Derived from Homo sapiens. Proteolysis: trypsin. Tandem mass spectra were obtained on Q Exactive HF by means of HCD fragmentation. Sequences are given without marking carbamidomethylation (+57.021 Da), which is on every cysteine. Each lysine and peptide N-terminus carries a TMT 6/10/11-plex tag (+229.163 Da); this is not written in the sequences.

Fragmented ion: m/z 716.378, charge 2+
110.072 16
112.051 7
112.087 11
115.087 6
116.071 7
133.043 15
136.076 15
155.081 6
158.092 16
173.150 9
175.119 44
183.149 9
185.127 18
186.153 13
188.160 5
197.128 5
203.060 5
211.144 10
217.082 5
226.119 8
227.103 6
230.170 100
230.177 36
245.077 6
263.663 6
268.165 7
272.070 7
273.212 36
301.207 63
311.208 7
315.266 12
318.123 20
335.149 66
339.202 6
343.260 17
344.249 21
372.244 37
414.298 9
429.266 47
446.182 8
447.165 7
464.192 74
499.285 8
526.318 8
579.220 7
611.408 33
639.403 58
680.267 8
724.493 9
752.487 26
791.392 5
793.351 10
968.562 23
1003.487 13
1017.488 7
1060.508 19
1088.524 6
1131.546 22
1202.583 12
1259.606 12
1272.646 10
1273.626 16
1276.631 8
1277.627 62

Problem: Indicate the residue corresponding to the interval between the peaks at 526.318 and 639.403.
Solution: The peaks are 113.085 apart, matching leucine or isoleucine (L/I) with residue mass 113.084.

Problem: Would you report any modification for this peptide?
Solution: Nope.

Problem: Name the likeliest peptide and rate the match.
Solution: AAGPLLTDECR 0.99

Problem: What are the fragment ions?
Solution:
cleaved tag: 230.170
y3: 464.192
y2: 335.149
b1: 301.207
b5: 639.403
b3: 429.266
y1: 175.119
b2: 372.244
a1: 273.212
a5: 611.408
b6: 752.487
b8: 968.562
y10: 1131.546
a2: 344.249
y2-17: 318.123
y9: 1060.508
y1-17: 158.092
immonium C(cam): 133.043
y8: 1003.487
immonium R-17: 112.087
y6: 793.351
internal PL: 211.144
internal PL-28: 183.149
a6: 724.493
internal AGP: 226.119
y5: 680.267
b4: 526.318
y3-18: 446.182
y4: 579.220
y3-17: 447.165
internal GPL: 268.165
internal GP: 155.081
internal DE: 245.077
internal AGPL: 339.202
internal TD: 217.082

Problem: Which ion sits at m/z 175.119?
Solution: The ion y1 accounts for m/z 175.119: the last residue (R), charge 1+.

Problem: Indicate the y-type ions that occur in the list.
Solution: y1, y2, y3, y4, y5, y6, y8, y9 and y10.

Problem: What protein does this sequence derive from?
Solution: ADP-ribose glycohydrolase MACROD1 (MACROD1, Q9BQ69), residues 190 to 200.

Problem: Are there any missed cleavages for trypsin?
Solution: None.